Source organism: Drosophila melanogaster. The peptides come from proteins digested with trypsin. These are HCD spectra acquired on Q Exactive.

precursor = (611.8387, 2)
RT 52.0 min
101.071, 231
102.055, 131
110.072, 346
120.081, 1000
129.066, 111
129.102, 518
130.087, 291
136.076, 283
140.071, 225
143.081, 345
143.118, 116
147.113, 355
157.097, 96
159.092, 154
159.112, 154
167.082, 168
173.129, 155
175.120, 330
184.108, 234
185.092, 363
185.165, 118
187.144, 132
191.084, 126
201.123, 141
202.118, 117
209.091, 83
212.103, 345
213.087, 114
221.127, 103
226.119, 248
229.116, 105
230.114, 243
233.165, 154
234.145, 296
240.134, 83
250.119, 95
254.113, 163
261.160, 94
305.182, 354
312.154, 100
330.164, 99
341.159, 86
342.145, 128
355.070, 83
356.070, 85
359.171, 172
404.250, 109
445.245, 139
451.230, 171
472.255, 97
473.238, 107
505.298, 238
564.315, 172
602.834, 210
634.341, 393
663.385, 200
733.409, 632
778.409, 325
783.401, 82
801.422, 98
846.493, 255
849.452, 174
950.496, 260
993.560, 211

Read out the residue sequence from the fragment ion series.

Charge 2+ and m/z 611.8387 put the neutral mass of the precursor at 1221.663 Da.

y series, read from the C-terminus, starting from water plus a proton (19.018):
y1 147.113: +128.095 = K
y2 234.145: +87.032 = S
y3 305.182: +71.037 = A
y4 404.250: +99.068 = V
y5 505.298: +101.048 = T
y6 634.341: +129.043 = E
y7 733.409: +99.068 = V
y8 846.493: +113.084 = L/I
y9 993.560: +147.067 = F
Subtract the last y ion from the whole peptide (MH+): 229.11 = a gap (could be Q + T, in either order)

From these steps alone: [229.11]FLVETVASK. Leu and Ile weigh the same, so both are written L.

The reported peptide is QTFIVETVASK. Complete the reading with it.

The gap of 229.11 is QT, calculated 229.106.
The whole peptide comes to 1221.661 Da, against 1221.663 measured.

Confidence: 99%
Ions assigned: [(120.081, "imm. F"), (733.409, "y7"), (129.102, "y1-H2O"), (634.341, "y6"), (147.113, "y1"), (305.182, "y3"), (212.103, "b2-H2O"), (234.145, "y2"), (130.087, "y1-NH3"), (846.493, "y8"), (230.114, "b2"), (505.298, "y5"), (101.071, "a1"), (993.560, "y9"), (602.834, "prec-H2O^2"), (359.171, "b3-H2O"), (173.129, "int. TV-CO"), (233.165, "int. FI-CO"), (201.123, "int. TV"), (102.055, "imm. E"), (202.118, "a2"), (213.087, "b2-NH3"), (404.250, "y4"), (473.238, "b4-NH3"), (229.116, "int. VE"), (312.154, "int. VET-H2O"), (330.164, "int. VET"), (801.422, "b7-H2O"), (472.255, "b4-H2O"), (261.160, "int. FI")]